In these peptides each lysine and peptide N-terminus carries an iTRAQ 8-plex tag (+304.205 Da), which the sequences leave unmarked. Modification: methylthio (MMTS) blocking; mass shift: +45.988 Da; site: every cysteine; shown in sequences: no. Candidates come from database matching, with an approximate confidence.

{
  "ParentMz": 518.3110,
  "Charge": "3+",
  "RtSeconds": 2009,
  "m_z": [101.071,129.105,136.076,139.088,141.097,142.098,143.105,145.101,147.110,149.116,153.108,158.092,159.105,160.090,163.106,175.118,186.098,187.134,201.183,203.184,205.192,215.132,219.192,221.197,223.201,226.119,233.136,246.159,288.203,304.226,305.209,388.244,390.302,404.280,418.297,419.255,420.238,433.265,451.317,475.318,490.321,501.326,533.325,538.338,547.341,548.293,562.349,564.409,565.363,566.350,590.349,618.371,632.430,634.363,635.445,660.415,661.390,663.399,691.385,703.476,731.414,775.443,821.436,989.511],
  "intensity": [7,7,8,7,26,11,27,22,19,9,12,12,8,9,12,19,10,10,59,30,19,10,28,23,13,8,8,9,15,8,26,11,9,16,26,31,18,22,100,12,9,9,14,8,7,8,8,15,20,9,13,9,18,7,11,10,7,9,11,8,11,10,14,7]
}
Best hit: LGDSSGPALK
Assignment confidence: 99%
Other possibilities: none
Modifications: only the fixed ones
Formula: C54[13C]14H117N17[15N]2O21
Explained intensity: 23%
Protein: Septin-9 (SEPTIN9, Q9UHD8)
Order not fixed by the main ion series: S4-G6
Ions assigned:
| m/z | ion |
|---|---|
| 226.12 | int GPA |
| 390.30 | a(1) |
| 418.30 | b(1) |
| 451.32 | y(1) |
| 475.32 | b(2) |
| 562.35 | a(3) |
| 564.41 | y(2) |
| 590.35 | b(3) |
| 635.45 | y(3) |
| 821.44 | b(6) |
| 989.51 | b(8) |

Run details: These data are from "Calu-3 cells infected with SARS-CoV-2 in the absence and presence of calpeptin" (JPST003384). Source species: Homo sapiens. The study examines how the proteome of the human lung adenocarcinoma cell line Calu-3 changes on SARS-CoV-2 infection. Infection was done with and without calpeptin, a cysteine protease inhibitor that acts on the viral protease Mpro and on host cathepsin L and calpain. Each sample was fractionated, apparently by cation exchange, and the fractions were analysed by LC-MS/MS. Conditions of this sample: strain: Calu-3; material: cells. Digestion protease: trypsin. Data were collected on TripleTOF 5600.